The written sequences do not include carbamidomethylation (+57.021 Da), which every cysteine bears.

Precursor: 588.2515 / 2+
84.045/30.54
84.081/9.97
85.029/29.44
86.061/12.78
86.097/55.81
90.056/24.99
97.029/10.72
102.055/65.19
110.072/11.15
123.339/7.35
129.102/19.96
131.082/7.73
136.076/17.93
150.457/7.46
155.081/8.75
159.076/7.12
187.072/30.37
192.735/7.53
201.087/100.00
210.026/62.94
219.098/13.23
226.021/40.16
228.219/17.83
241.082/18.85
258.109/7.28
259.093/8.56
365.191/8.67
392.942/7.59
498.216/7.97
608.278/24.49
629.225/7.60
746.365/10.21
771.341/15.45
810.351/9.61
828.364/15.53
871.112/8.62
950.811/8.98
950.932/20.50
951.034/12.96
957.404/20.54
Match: IGGHGGEYGEEA
Chance of being right: 99%
Also possible: none
Mods: none
Calculated mass: 1174.4891 Da
Cleavages seen: 6 of 11
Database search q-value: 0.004
Measured neutral mass: 1174.488 Da
Termini: one end was not made by the enzyme
Residues the ladder does not order: I1-H4, G5-E7
Identified fragments: [(84.045, "imm(E-H2O)"), (86.097, "imm(L/I)"), (90.056, "y1"), (102.055, "imm(E)"), (110.072, "imm(H)"), (136.076, "imm(Y)"), (201.087, "y2-H2O"), (219.098, "y2"), (365.191, "b4"), (608.278, "b7"), (771.341, "b8"), (810.351, "b9-H2O"), (828.364, "b9"), (957.404, "b10")]

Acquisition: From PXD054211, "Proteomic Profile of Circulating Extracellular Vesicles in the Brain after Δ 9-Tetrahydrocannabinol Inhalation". Sample species: Rattus norvegicus. Sample conditions: strain: Wistar; material: cerebrospinal fluid extracellular vesicles; extract: size-exclusion EV isolation, RIPA lysis, tryptic digest. Cleavage enzyme: trypsin. Instrument = Q Exactive HF-X.